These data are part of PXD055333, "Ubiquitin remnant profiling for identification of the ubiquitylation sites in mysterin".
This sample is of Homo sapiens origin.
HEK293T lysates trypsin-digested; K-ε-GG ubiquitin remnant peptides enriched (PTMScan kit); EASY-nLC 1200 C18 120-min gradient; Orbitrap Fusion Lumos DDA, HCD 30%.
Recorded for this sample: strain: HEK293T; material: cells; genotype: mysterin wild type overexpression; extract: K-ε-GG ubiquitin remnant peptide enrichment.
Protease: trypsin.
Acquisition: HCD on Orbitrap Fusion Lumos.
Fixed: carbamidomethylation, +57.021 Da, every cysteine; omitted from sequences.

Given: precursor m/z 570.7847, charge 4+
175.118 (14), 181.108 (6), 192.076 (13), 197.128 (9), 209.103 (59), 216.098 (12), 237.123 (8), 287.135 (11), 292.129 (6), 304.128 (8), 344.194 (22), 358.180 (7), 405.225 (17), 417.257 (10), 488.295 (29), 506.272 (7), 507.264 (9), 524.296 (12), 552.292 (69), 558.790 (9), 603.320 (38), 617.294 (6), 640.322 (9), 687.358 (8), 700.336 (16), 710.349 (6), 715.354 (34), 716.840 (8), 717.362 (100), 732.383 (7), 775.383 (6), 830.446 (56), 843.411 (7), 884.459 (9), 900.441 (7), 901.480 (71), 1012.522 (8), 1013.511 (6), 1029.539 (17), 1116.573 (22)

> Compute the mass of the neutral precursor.
Applying (m/z − 1.00728) × 4 yields 2279.110 Da.

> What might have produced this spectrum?
AHPVFYQGTYSQALNDAK(+114.04)R - secure

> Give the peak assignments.
175.118,y1
417.257,y2
488.295,y3
603.320,y4
717.362,y5
830.446,y6
901.480,y7
1029.539,y8
1116.573,y9
558.790,y9++
640.322,y10++
209.103,b2
405.225,b4
552.292,b5
715.354,b6
358.180,b6++
843.411,b7
900.441,b8
700.336,y5-NH3
884.459,y7-NH3
1012.522,y8-NH3
506.272,y8-H2O++
710.349,y12-H2O++
716.840,b13-H2O++
181.108,a2
524.296,a5
687.358,a6
197.128,int. PV
216.098,int. SQ
287.135,int. QGT
292.129,int. YQ
344.194,int. PVF

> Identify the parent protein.
FAS-associated factor 2 (FAF2, Q96CS3), residues 150 to 168.

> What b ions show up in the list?
b2, b4, b5, b6, b7 and b8.

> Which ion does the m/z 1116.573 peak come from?
That's y9 at m/z 1116.573, in other words the last 9 residues (SQALNDAKR), charge 1+.

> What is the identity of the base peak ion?
The ion y5 accounts for m/z 717.362: the last 5 residues (NDAKR), charge 1+.